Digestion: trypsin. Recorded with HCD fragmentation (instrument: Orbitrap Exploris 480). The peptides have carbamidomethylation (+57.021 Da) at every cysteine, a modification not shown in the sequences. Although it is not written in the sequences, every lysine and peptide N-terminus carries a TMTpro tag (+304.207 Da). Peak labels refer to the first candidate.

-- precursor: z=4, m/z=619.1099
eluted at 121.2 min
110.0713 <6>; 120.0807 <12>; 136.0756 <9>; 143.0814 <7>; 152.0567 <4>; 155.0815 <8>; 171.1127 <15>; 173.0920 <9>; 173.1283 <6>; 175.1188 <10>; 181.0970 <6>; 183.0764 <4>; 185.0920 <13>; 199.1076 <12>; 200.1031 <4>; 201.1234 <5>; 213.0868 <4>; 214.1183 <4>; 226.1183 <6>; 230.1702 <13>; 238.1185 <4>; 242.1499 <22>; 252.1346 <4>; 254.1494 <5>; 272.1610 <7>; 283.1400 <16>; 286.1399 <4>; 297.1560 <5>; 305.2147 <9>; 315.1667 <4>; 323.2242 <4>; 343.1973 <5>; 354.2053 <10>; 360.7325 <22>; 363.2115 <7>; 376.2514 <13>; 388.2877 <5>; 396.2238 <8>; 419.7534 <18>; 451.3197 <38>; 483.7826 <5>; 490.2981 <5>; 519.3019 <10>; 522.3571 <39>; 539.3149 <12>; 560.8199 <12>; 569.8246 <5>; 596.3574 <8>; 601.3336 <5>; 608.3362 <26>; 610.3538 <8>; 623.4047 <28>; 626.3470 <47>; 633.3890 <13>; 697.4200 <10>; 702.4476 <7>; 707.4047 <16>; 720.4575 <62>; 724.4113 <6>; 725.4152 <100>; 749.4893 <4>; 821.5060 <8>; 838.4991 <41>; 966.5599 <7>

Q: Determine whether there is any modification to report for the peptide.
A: The answer is no.

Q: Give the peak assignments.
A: 451.32: y1 +K | 522.36: y2 +A | 623.40: y3 +T | 720.46: y4 +P | 360.73: y4++ | 821.51: y5 +T | 376.25: b1 +A | 539.31: b2 +Y | 626.35: b3 +S | 725.42: b4 +V | 838.50: b5 +L | 966.56: b6 +Q | 702.45: y4-H2O | 608.34: b3-H2O | 707.40: b4-H2O | 697.42: a4 | 143.08: internal AA | 155.08: internal AT-H2O | 171.11: internal VA | 173.09: internal AT | 173.13: internal TV-CO | 181.10: internal TP-H2O | 199.11: internal TP | 200.10: internal QA | 201.12: internal TV | 214.12: internal AAA | 242.15: internal LQ | 254.15: internal ATV-H2O | 272.16: internal ATV | 315.17: internal AAAT | 343.20: internal ATVA | 136.08: imm(Y) | 305.21: tag ion

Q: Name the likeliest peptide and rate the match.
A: AYSVLQATVAAATTTPTAK (confidence 0.99)

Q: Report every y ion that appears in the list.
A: y1, y2, y3, y4 and y5.

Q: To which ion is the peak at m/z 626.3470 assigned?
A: Ion b3 is the peak at m/z 626.3470: the first 3 residues (AYS), charge 1+.

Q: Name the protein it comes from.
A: Protein Smaug homolog 2 (SAMD4B, Q5PRF9), residues 393 to 411.